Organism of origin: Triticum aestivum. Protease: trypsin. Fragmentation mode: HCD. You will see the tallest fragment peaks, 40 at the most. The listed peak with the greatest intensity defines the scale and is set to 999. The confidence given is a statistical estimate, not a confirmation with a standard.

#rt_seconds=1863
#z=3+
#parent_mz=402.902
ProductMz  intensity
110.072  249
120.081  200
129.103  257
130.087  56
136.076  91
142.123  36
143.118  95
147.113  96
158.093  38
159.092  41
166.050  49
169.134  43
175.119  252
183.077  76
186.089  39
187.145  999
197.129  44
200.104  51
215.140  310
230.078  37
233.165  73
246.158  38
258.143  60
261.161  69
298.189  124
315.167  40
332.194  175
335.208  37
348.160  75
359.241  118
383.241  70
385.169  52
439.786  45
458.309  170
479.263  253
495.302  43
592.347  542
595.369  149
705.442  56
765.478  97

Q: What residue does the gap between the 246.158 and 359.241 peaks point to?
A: Taking the difference yields 113.083, in agreement with leucine or isoleucine (L/I), residue mass 113.084.

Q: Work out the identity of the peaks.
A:
* 175.119 = y1 +R
* 246.158 = y2 +A
* 359.241 = y3 +L
* 458.309 = y4 +V
* 595.369 = y5 +H
* 298.189 = y5(2+)
* 765.478 = y7 +GL
* 383.241 = y7(2+)
* 439.786 = y8(2+) +L
* 200.104 = b2 +AQ
* 158.093 = y1-NH3
* 495.302 = y9-H2O(2+)
* 183.077 = b2-NH3
* 110.072 = imm H

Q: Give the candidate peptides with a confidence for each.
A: AQELGLHVLAR (0.99)

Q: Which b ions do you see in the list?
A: b2.

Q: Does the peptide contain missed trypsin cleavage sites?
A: None.

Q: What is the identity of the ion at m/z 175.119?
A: m/z 175.119 is y1: the last residue (R), charge 1+.